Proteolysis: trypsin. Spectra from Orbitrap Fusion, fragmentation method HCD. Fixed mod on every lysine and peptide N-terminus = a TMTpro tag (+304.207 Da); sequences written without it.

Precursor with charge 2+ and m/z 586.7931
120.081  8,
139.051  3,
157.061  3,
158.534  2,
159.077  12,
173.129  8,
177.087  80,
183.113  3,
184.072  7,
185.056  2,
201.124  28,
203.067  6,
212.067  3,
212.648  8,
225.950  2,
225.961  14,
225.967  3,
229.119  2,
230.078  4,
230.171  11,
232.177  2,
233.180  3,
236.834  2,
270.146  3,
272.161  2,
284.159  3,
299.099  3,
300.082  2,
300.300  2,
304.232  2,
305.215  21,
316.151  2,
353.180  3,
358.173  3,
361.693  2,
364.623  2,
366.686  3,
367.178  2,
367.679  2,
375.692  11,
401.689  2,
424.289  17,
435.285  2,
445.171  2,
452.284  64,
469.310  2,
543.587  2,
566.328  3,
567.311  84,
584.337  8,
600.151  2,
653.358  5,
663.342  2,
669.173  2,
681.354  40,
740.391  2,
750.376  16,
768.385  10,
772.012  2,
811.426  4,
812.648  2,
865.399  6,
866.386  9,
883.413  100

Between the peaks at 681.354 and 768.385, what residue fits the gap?
gap=87.031; residue=serine (S); residue mass=87.032

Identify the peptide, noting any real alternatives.
FDNSDLSA
Confidence: 99%
Other possibilities: none found

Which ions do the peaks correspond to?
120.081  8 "imm F",
139.051  3 "?",
157.061  3 "?",
158.534  2 "?",
159.077  12 "y2-H2O+",
173.129  8 "internal LS-CO",
177.087  80 "y2+",
183.113  3 "internal LS-H2O",
184.072  7 "?",
185.056  2 "internal SD-H2O",
201.124  28 "internal LS",
203.067  6 "internal SD",
212.067  3 "?",
212.648  8 "?",
225.950  2 "?",
225.961  14 "?",
225.967  3 "?",
229.119  2 "internal DL",
230.078  4 "internal DN",
230.171  11 "?",
232.177  2 "?",
233.180  3 "?",
236.834  2 "?",
270.146  3 "?",
272.161  2 "y3-H2O+",
284.159  3 "?",
299.099  3 "?",
300.082  2 "?",
300.300  2 "?",
304.232  2 "?",
305.215  21 "whole tag",
316.151  2 "internal SDL",
353.180  3 "?",
358.173  3 "?",
361.693  2 "?",
364.623  2 "?",
366.686  3 "?",
367.178  2 "?",
367.679  2 "?",
375.692  11 "?",
401.689  2 "?",
424.289  17 "a1+",
435.285  2 "?",
445.171  2 "?",
452.284  64 "b1+",
469.310  2 "?",
543.587  2 "?",
566.328  3 "?",
567.311  84 "b2+",
584.337  8 "?",
600.151  2 "?",
653.358  5 "a3+",
663.342  2 "b3-H2O+",
669.173  2 "?",
681.354  40 "b3+",
740.391  2 "a4+",
750.376  16 "b4-H2O+",
768.385  10 "b4+",
772.012  2 "?",
811.426  4 "?",
812.648  2 "?",
865.399  6 "b5-H2O+",
866.386  9 "b5-NH3+",
883.413  100 "b5+"

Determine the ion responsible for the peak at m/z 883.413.
What appears at m/z 883.413 is b5+, namely the first 5 residues (FDNSD), charge 1+.

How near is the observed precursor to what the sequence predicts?
The mass error is +3.0 ppm, as the calculated m/z is 586.7914.

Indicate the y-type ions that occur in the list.
y2.